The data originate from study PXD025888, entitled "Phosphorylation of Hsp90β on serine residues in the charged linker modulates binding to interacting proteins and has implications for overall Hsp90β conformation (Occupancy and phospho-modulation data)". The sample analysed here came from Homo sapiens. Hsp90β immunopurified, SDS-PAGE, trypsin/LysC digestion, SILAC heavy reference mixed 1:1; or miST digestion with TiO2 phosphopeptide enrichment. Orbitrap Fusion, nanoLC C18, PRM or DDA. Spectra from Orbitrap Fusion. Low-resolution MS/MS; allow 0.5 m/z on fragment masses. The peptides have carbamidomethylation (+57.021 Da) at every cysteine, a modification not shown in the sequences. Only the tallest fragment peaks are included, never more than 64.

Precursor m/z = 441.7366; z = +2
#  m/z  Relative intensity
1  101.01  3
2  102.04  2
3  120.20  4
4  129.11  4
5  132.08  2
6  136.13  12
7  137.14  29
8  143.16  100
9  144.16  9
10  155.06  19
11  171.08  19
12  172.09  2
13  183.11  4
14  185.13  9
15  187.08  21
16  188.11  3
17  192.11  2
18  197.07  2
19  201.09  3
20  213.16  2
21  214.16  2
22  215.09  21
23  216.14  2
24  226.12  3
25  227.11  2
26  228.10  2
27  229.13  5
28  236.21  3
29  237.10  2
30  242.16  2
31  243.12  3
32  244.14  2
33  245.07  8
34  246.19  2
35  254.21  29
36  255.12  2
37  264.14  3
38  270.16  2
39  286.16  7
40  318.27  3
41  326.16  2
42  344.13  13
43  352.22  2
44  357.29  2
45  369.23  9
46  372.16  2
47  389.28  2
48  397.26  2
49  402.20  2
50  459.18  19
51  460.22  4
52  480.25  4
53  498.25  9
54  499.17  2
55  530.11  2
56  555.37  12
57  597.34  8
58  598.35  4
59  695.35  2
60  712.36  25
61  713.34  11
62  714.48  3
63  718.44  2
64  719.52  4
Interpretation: GLDVEDVK[+8.0142]
How sure: 0.99
Modified residues: a heavy SILAC label on K8
Elemental formula: C31[13C]6H63N7[15N]2O15
Precursor mass error: +0.1 ppm
Fragment matches: y1-H2O+ at 137.14 | a2+ at 143.16 | y1+ at 155.06 | b2+ at 171.08 | y2-H2O+ at 236.21 | y2+ at 254.21 | b3+ at 286.16 | y3-NH3+ at 352.22 | y3+ at 369.23 | y4-H2O+ at 480.25 | y4+ at 498.25 | y4+ iso1 at 499.17 | y5+ at 597.34 | y5+ iso1 at 598.35 | y6+ at 712.36 | y6+ iso1 at 713.34